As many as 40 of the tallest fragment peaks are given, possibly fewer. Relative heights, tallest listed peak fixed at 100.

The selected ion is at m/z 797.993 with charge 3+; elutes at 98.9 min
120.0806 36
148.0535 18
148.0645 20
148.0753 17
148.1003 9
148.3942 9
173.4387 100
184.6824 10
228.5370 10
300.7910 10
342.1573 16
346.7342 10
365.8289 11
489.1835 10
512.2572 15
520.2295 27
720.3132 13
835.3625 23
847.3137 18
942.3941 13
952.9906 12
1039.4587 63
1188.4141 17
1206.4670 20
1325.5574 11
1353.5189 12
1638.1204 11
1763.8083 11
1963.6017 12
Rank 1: RPSEC(+57.02)GC(+57.02)EETFPGEEDGLHW (confidence 90%)
Formula: C100H142N28O37S2
Calculated mass: 2390.9532 Da
Protein: Adipogenin (Adig, Q8R400)
Protein's organism: Mus musculus
Precursor neutral mass: 2390.957 Da
Order not fixed by the main ion series: R1-C7, E8-T10, G13-D16, G17-L18, H19-W20
Interpreted peaks: [(342.1573, "y(2) +HW"), (512.2572, "y(4) +GL"), (942.3941, "y(8)"), (1039.4587, "y(9) +P"), (520.2295, "y(9)++"), (847.3137, "b(7)"), (1206.4670, "b(10) +EET"), (1353.5189, "b(11) +F"), (120.0806, "Imm-F")]

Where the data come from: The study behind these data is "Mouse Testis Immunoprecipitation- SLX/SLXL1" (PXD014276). Species sampled: Mus musculus. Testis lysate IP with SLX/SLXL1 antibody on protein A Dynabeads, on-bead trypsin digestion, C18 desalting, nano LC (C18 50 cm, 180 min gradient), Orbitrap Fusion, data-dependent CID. Recorded for this sample: material: testis lysate; treatment: SLX/SLXL1 antibody immunoprecipitation. Proteins were subjected to digestion with trypsin. How were the ions fragmented? By HCD.